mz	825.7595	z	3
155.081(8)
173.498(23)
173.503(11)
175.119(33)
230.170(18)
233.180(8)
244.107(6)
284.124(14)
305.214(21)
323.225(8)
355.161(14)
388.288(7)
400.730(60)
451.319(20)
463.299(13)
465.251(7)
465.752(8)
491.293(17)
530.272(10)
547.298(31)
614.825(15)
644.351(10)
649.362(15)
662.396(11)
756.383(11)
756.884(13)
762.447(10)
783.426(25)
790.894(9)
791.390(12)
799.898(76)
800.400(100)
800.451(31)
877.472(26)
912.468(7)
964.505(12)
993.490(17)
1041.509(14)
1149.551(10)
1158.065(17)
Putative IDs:
* (tmtpro)-WGTLDSPGEAVEEPRPQFR	99%
Modified residues: a TMTpro tag on the N-terminus
Molecular formula: C104[13C]7H168N28[15N]2O34
Calculated monoisotopic mass: 2474.2515 Da
Cleavages seen: 10 of 18
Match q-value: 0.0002
Residues whose order the peaks leave open: G2-T3, P7-E9, A10-E12, P14-R15, P16-F18
Peak annotations: y1 = 175.119 | y4 = 547.298 | y6 = 800.451 | y6 2+ = 400.730 | y7 2+ = 465.251 | y10 2+ = 614.825 | y13 2+ = 756.383 | y14 2+ = 799.898 | b1 = 491.293 | b3 = 649.362 | b4 = 762.447 | b5 = 877.472 | b6 = 964.505 | y4-NH3 = 530.272 | y6-NH3 = 783.426 | y7-NH3 = 912.468 | y8-NH3 = 1041.509 | y14-H2O 2+ = 790.894 | y14-NH3 2+ = 791.390 | a1 = 463.299 | int. PG = 155.081 | int. PGE = 284.124 | int. PGEA = 355.161 | intact tag = 305.214 | y7 2+ isotope = 465.752 | y13 2+ isotope = 756.884 | y14 2+ isotope = 800.400

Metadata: The sample comes from Rattus norvegicus. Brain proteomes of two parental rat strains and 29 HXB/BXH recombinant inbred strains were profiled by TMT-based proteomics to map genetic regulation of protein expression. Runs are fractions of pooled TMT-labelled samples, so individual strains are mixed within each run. Sample conditions: material: whole brain. Proteins were subjected to digestion with trypsin. The measurements used Orbitrap Fusion as the mass spectrometer and HCD for fragmentation.